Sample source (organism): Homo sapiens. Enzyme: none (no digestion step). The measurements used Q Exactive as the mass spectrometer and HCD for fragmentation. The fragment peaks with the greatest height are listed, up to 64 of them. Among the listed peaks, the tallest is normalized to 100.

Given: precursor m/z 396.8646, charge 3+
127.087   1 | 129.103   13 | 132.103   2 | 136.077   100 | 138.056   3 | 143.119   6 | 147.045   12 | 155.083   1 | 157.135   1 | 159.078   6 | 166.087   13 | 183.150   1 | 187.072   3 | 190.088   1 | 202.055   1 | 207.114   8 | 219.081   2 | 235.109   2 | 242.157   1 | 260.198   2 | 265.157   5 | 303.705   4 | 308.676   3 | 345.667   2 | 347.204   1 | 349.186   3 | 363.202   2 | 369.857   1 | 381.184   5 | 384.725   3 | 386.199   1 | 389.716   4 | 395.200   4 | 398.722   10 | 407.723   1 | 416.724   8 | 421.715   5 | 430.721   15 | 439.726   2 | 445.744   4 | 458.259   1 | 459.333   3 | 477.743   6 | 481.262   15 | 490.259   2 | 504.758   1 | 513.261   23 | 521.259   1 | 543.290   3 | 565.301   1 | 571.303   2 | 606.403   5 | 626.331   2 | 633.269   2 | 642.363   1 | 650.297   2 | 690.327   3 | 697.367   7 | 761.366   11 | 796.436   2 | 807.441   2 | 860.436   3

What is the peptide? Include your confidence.
YAM(+15.99)EREKVF
How sure: very strong, 99%

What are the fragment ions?
136.077 immonium Y, 166.087 y1, 207.114 a2, 219.081 int. AM(+15.99), 235.109 b2, 265.157 y2, 445.744 y7-CH4SO^2, 477.743 y7^2, 481.262 y8-CH4SO^2, 513.261 y8^2, 543.290 int. EREK, 807.441 y6, 860.436 b7-CH4SO

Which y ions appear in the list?
y1, y2, y6, y7 and y8.

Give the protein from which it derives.
Thyroid receptor-interacting protein 11 (TRIP11, Q15643), residues 1094 to 1102.

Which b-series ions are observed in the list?
b2.